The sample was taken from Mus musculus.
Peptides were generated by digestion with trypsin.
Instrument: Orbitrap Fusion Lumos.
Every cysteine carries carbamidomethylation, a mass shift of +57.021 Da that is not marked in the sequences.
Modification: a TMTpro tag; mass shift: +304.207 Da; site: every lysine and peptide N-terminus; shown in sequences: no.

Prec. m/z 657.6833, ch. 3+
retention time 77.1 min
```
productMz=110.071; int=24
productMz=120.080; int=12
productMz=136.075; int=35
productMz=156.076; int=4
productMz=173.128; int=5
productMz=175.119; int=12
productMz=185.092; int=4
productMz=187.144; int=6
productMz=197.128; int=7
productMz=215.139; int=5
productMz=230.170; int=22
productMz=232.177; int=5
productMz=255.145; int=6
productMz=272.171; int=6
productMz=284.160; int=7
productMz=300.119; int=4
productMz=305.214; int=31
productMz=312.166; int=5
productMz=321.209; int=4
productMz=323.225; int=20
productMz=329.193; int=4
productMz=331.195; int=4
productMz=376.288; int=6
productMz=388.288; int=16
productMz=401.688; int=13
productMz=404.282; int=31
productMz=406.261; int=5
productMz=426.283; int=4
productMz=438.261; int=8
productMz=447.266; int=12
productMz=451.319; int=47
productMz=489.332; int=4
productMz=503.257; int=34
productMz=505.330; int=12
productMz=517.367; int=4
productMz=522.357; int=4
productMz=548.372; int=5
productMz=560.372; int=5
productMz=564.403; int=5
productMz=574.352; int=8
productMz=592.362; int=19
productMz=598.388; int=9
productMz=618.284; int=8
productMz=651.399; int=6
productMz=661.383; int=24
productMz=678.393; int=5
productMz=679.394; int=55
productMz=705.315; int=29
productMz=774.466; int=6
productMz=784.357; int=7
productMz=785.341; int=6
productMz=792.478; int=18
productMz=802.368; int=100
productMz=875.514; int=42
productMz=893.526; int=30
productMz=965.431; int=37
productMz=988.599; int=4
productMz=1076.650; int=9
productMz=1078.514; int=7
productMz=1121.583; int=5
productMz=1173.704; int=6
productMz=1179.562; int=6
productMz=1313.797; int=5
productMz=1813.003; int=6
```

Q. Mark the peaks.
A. 175.119 y1 | 272.171 y2 | 329.193 y3 | 503.257 y5 | 618.284 y6 | 705.315 y7 | 802.368 y8 | 401.688 y8(2+) | 965.431 y9 | 1078.514 y10 | 1179.562 y11 | 404.282 b1 | 505.330 b2 | 592.362 b3 | 679.394 b4 | 792.478 b5 | 893.526 b6 | 255.145 y2-NH3 | 312.166 y3-NH3 | 784.357 y8-H2O | 785.341 y8-NH3 | 574.352 b3-H2O | 661.383 b4-H2O | 774.466 b5-H2O | 875.514 b6-H2O | 988.599 b7-H2O | 376.288 a1 | 651.399 a4 | 185.092 PS internal | 187.144 IT-CO internal | 197.128 IT-H2O internal | 215.139 IT internal | 300.119 PSD internal | 136.075 imm. Y | 305.214 intact tag

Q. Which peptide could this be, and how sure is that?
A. VTSSITIYPSDSSGPR (prob. 0.99)

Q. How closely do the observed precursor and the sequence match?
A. 0.0 ppm, based on a calculated m/z of 657.6833.